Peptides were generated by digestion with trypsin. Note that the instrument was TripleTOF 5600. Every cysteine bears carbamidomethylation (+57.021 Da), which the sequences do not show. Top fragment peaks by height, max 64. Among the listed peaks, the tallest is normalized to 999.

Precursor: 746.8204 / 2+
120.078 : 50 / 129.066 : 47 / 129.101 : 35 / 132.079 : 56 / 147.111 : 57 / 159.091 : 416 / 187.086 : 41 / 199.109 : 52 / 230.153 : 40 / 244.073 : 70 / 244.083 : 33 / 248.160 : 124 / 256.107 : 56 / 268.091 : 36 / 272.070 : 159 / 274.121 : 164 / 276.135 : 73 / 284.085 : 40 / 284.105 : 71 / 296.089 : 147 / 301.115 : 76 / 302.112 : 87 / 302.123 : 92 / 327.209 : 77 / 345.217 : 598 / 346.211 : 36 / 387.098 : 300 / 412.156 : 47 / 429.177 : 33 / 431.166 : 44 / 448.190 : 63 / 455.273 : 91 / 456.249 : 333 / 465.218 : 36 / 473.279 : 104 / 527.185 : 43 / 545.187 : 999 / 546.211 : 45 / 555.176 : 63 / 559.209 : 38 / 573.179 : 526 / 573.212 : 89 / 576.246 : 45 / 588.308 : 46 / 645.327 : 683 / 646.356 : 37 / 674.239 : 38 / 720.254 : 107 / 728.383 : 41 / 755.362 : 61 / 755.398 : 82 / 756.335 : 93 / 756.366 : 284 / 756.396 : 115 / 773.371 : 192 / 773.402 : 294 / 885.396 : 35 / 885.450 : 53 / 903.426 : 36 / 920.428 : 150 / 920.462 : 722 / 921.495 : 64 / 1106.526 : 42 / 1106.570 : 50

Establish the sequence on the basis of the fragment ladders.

For precursor m/z 746.8204 and charge 2+: neutral mass 1491.626 Da.

y ions read from the C-terminal end; the starting point is water plus a proton (19.018):
y1 147.111: +128.093 = K
y2 248.160: +101.049 = T
y3 345.217: +97.057 = P
y4 473.279: +128.062 = Q
y5 588.308: +115.029 = D
y6 645.327: +57.019 = G
y7 773.371: +128.044 = Q
y9 1106.526: +333.155 = possibly F + W (order not shown)
Spacing between the final y ion and MH+: 386.11 = a gap (residues unknown)

We read the b series from the N-terminus, starting from a proton (1.007):
b(n) 272.070: +271.063 = a gap (residues unknown)
b(n) 387.098: +115.028 = D
b(n) 573.179: +186.081 = W
b(n) 720.254: +147.075 = F

What the steps support is <271.063>DWFQGDQPTK; they leave the rest open.

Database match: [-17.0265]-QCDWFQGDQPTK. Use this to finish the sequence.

271.063 = [-17.0265]-QC[+57.0215] (calculated 271.063)
Peptide mass: 1491.609 Da (calculated).

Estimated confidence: 99%
Identified fragments: y1 +K 147.11, y2 +T 248.16, y3 +P 345.22, y4 +Q 473.28, y5 +D 588.31, y6 +G 645.33, y7 +Q 773.37, y8 +F 920.46, y9 +W 1106.53, b2 +[-17.0265]-QC 272.07, b3 +D 387.10, b4 +W 573.18, b5 +F 720.25, y1-H2O 129.10, y2-H2O 230.15, y3-H2O 327.21, y4-NH3 456.25, y7-H2O 755.36, y7-NH3 756.37, y8-NH3 903.43, b4-H2O 555.18, a2 244.07, a4 545.19, int(PT) 199.11, int(FQ) 276.14, int(QGD) 301.12, int(QGDQ) 429.18, immonium F 120.08, immonium W 159.09